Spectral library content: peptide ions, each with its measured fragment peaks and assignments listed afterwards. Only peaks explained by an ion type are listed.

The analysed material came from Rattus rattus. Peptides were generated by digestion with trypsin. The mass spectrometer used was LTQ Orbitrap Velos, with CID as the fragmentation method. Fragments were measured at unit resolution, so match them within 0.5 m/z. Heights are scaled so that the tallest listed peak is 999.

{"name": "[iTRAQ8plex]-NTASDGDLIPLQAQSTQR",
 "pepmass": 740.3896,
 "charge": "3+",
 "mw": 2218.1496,
 "productMz": [515.05,1028.69,1191.67,1078.62,1029.65,1192.66,596.61,539.92,1079.61,965.61,690.42,491.35,801.30,818.55,619.50,908.89,966.58,591.47,571.65,691.51,483.47,1011.72,819.57,404.40,1010.69,419.43],
 "intensity": [999,992,677,568,493,350,333,278,242,238,191,183,173,140,134,100,95,81,78,75,56,51,49,48,42,39],
 "ion": ["y9 2+","y9","b9","b8","y9 isotope","b9 isotope","b9 2+","b8 2+","b8 isotope","b7","y6","y4","b13 2+","y7","y5","b15 2+","b7 isotope","b3","y10 2+","y6 isotope","b7 2+","y9-NH3","y7 isotope","y3","y9-H2O","b1"]}
Conf.: secure, 99%

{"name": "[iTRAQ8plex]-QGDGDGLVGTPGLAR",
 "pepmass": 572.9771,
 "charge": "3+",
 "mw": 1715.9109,
 "productMz": [834.45,947.51,671.42,474.31,523.87,376.81,602.90,513.31,948.50,433.36,327.32,835.54,614.40,672.36,777.48,416.34,1046.69,929.57,461.98,519.44,175.18],
 "intensity": [999,981,786,699,499,470,291,266,243,211,174,157,152,135,126,120,104,93,87,81,78],
 "ion": ["b6","b7","y7","b7 2+","b8 2+","y8-H2O 2+","b10 2+","y5","b7 isotope","b1","y7-H2O 2+","b6 isotope","y6","y7 isotope","b5","y4","b8","b7-H2O","y10-H2O 2+","y11-H2O 2+","y1"]}
Conf.: secure, 99%

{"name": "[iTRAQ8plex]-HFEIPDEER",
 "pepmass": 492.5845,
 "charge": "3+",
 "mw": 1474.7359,
 "productMz": [645.33,359.90,442.35,416.47,646.34,758.46,323.36,304.28,433.29,831.55,718.45,295.34,586.76,887.46,414.30,548.25,443.34,759.46,522.47,434.43,741.46,719.44],
 "intensity": [999,812,442,337,237,155,141,137,130,127,125,122,95,92,92,79,74,60,59,47,45,43],
 "ion": ["y5","b3 2+","b1","b4 2+","y5 isotope","y6","y5 2+","y2","y3","b4","b3","b2 2+","b7 2+","y7","a1","y4","b1 isotope","y6 isotope","b6 2+","y3 isotope","y6-NH3","b3 isotope"]}
Conf.: secure, 99%

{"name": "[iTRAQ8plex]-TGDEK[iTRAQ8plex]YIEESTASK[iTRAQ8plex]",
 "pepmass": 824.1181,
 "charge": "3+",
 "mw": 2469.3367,
 "productMz": [578.32,797.53,773.10,708.62,538.32,1055.65,651.98,946.92,926.62,922.73,967.26,609.40,958.12,837.36,1033.32,451.31,710.52,1056.57,881.10,707.51,1168.63,1010.76],
 "intensity": [999,949,801,722,678,607,603,508,477,472,441,425,360,360,357,347,323,306,302,282,266,265],
 "ion": ["b3","y5","b8 2+","b7 2+","y2","y7","b6 2+","y11 2+","y6","b11-H2O 2+","b12 2+","y3","b12-H2O 2+","b9 2+","y13 2+","y1","y4","y7 isotope","b10 2+","b4","y8","b13 2+"]}
Conf.: secure, 99%

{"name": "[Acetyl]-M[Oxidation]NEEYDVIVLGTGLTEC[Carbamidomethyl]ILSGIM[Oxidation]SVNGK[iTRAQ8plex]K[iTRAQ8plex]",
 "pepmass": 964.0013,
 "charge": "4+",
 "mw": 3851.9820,
 "productMz": [863.76,779.47,1130.98,1216.20,901.54,1295.16,879.37,1352.00,1052.17,839.98,1183.99,1264.45,694.32],
 "intensity": [999,740,520,457,324,299,235,228,226,217,190,187,167],
 "ion": ["y19 3+","y9 2+","y15 2+","y17 2+","y20 3+","y19 2+","y11 2+","y20 2+","b8","b6","y27 3+","b10","y7 2+"]}
Conf.: secure, 99%